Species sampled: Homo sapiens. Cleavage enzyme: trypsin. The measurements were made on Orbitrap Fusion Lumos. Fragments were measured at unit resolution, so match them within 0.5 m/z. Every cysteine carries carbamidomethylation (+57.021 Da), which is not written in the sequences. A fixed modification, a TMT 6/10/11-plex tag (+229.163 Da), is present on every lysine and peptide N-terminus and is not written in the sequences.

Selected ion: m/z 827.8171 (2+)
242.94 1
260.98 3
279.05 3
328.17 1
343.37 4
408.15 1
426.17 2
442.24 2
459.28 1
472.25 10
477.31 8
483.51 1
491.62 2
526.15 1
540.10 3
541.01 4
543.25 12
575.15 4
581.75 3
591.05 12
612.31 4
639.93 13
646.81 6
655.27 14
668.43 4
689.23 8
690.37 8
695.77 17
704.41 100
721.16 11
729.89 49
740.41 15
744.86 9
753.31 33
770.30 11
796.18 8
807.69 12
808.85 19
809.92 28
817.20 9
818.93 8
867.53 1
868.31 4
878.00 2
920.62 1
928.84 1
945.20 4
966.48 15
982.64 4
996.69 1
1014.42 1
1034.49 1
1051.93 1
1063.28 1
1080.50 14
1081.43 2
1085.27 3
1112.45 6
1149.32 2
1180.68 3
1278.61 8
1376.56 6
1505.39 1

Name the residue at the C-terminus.
Residue: methionine (M).

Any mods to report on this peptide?
Yes, specifically phosphorylation on S4 and phosphorylation on S8.

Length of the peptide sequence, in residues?
Residues: 11.

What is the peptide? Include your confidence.
LEAS(+79.97)QQNS(+79.97)EEM, 0.99

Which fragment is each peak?
260.98 y2-H2O+
279.05 y2+
343.37 b1+
408.15 y3+
472.25 b2+
543.25 b3+
575.15 y4+
591.05 y5-H3PO4+
612.31 b4-H3PO4+
689.23 y5+
704.41 b10-H3PO4++
740.41 b5-H3PO4+
817.20 y6+
818.93 precursor-H2O++
868.31 b6-H3PO4+
945.20 y7+
966.48 b6+
982.64 b7-H3PO4+
1014.42 y8-H3PO4+
1080.50 b7+
1081.43 b7+ isotope
1085.27 y9-H3PO4+
1112.45 y8+
1278.61 b9-H3PO4+
1376.56 b9+

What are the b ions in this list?
b1, b2, b3, b6, b7 and b9.

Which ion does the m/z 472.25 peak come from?
The identity of the m/z 472.25 peak is b2+: the first 2 residues (LE), charge 1+.

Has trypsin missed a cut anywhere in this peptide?
Zero.